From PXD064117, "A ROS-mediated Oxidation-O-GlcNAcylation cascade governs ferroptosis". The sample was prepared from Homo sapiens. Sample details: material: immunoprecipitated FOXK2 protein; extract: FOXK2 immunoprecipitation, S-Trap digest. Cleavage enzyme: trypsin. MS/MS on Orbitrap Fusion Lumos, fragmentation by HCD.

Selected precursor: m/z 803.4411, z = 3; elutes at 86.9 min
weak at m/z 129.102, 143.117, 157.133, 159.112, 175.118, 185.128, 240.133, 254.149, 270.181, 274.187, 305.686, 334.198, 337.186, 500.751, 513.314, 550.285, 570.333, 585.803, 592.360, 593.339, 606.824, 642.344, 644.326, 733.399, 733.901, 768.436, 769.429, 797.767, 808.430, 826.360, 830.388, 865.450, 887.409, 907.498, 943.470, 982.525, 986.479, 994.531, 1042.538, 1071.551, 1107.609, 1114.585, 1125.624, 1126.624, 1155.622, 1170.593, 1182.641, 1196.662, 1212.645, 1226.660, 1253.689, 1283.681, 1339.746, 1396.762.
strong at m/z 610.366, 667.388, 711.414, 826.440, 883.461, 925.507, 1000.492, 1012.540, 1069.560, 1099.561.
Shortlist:
1) IKTED[+57.0215]GEGIVIALSVDTPPAAVR | very low
2) IKTE[+57.0215]DGEGIVIALSVDTPPAAVR | very low
3) IKTEDGE[+57.0215]GIVIALSVDTPPAAVR | very low
4) IK[+57.0215]TEDGEGIVIALSVDTPPAAVR | very low
The fragments leave the site open.
Annotated peaks under the best match:
175.118,y1+ +R
274.187,y2+ +V
513.314,y5+ +PAA
610.366,y6+ +P
305.686,y6++
711.414,y7+ +T
826.440,y8+ +D
925.507,y9+ +V
1012.540,y10+ +S
1125.624,y11+ +L
1196.662,y12+ +A
644.326,b5+
830.388,b7+ +GE
887.409,b8+ +G
1000.492,b9+ +I
500.751,b9++
1099.561,b10+ +V
550.285,b10++
1212.645,b11+ +I
606.824,b11++
1283.681,b12+ +A
642.344,b12++
1396.762,b13+ +L
593.339,y6-NH3+
808.430,y8-H2O+
907.498,y9-H2O+
994.531,y10-H2O+
1107.609,y11-H2O+
733.399,b14-H2O++
797.767,parent-NH3+++
157.133,int IA-CO
185.128,int IA
240.133,int PAA
270.181,int GIV
337.186,int PPAA
733.901,b14-H2O++ 13C
1126.624,y11+ 13C